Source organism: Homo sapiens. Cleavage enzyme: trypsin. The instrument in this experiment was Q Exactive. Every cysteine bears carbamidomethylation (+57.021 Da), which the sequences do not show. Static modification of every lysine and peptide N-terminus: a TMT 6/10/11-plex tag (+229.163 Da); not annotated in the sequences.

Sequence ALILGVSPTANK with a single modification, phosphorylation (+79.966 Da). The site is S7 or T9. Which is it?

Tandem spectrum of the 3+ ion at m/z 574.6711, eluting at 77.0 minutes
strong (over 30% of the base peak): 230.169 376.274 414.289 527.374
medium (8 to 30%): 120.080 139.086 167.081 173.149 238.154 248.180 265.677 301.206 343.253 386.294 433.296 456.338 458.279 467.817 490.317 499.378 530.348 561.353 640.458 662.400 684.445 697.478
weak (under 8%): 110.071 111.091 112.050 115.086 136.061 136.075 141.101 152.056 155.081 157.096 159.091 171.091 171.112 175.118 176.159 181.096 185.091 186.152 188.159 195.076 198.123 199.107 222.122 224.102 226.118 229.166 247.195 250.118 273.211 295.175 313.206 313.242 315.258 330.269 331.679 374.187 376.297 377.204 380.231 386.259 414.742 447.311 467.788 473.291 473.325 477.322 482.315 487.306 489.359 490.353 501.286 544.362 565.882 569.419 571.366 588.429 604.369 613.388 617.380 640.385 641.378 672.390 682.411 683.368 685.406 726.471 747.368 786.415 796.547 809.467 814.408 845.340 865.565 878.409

When tested against y5²⁺ at 380.231 and y4 at 662.400, the placement at S7 holds and the placement at T9 does not. Position of the modification: S7. Written out: ALILGVS[Phospho]PTANK.

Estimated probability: 99%
Peak identities: tag ion (230.169) | a1 (273.211) | b1 (301.206) | y1 (376.274) | y5²⁺ (380.231) | a2 (386.294) | b2 (414.289) | y6-H3PO4²⁺ (414.742) | y2-NH3 (473.291) | y2 (490.317) | a3 (499.378) | b3 (527.374) | y3 (561.353) | b4 (640.458) | y4 (662.400) | b5 (697.478) | b6 (796.547) | b7-H3PO4 (865.565)